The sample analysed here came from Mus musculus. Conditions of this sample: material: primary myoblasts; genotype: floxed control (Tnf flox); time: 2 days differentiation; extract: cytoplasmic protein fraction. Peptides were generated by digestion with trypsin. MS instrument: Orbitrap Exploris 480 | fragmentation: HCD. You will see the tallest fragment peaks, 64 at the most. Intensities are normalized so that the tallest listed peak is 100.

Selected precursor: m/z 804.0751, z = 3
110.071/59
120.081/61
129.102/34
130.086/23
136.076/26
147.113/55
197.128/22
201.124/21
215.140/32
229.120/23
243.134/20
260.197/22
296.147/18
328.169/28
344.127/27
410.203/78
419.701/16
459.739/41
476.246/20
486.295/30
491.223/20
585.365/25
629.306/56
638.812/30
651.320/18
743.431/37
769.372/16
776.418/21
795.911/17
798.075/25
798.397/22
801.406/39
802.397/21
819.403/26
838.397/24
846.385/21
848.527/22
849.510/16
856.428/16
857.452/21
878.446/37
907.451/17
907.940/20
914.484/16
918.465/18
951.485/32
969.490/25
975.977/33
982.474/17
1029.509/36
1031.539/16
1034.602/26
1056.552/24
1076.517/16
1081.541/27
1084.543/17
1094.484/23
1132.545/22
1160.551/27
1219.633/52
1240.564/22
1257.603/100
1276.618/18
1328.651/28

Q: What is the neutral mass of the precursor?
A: Take the m/z, subtract 1.00728, multiply what remains by 3, and you get 2409.203 Da.

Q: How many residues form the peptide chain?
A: It has 23 residues.

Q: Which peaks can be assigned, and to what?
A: y1-H2O 129.102; y1-NH3 130.086; y1 147.113; a2 215.140; b2 243.134; int PMD 344.127; y4 486.295; y11++ 629.306; b8 769.372; precursor-H2O+++ 798.075; precursor-NH3+++ 798.397; y7 801.406; b9-H2O 838.397; y8 914.484; b10-H2O 951.485; b10 969.490; y9 1029.509; y21++ 1084.543; y10 1160.551; y11 1257.603; y12 1328.651

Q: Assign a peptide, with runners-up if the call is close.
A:
1. ELESPAAASLLAPMDLGEEPLEK - very strong, 98%

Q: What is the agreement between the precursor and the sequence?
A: Error in ppm: +2.1 (calculated m/z 804.0734).

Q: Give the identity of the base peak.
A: The ion y11 gives the peak at m/z 1257.603; it corresponds to the last 11 residues (PMDLGEEPLEK), charge 1+.

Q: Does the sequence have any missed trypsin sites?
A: No site was missed.

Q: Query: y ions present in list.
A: y1, y4, y7, y8, y9, y10, y11, y12 and y21.